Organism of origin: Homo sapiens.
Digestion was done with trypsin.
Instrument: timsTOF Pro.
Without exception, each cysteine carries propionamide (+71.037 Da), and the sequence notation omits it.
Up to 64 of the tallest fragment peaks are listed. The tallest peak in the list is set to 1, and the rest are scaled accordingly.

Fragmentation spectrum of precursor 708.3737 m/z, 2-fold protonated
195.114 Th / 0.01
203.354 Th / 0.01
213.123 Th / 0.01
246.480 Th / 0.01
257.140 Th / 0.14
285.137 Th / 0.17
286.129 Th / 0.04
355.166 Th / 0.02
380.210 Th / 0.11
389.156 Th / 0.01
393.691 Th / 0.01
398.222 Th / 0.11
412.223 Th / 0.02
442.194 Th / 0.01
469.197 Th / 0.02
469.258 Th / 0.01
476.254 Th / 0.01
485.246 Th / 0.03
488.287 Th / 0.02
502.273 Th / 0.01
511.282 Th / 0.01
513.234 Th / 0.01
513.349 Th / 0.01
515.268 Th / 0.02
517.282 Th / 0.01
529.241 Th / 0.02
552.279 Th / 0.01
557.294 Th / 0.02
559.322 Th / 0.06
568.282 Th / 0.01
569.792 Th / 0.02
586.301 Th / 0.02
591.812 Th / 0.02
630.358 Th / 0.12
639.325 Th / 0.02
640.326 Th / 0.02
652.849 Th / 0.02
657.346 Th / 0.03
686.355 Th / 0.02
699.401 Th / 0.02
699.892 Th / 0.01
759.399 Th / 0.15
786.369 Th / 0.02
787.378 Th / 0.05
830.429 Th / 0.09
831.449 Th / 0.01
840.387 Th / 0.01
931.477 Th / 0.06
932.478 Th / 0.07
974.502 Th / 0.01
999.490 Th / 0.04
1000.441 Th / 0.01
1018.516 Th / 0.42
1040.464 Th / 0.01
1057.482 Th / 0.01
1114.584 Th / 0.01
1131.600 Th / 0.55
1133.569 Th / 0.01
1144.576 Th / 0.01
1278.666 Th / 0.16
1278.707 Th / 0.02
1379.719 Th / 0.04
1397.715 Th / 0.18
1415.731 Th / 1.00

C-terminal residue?
Arginine, i.e. R.

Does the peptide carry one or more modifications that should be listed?
Negative.

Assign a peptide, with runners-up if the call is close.
HFLSTAEAAALER
ID confidence: very high

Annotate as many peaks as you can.
488.29 = y4; 559.32 = y5; 630.36 = y6; 759.40 = y7; 380.21 = y7++; 830.43 = y8; 931.48 = y9; 1018.52 = y10; 1131.60 = y11; 1278.67 = y12; 285.14 = b2; 398.22 = b3; 485.25 = b4; 586.30 = b5; 657.35 = b6; 786.37 = b7; 393.69 = b7++; 999.49 = b10; 1114.58 = y11-NH3; 557.29 = y11-H2O++; 568.28 = b5-H2O; 639.33 = b6-H2O; 257.14 = a2; 1415.73 = precursor

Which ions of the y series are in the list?
y4, y5, y6, y7, y8, y9, y10, y11 and y12.

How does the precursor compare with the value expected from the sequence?
Error in ppm: +8.7 (calculated m/z 708.3675).

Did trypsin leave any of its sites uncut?
The peptide contains none.

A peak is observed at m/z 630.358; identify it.
Peak at m/z 630.358, assigned y6: the last 6 residues (AAALER), charge 1+.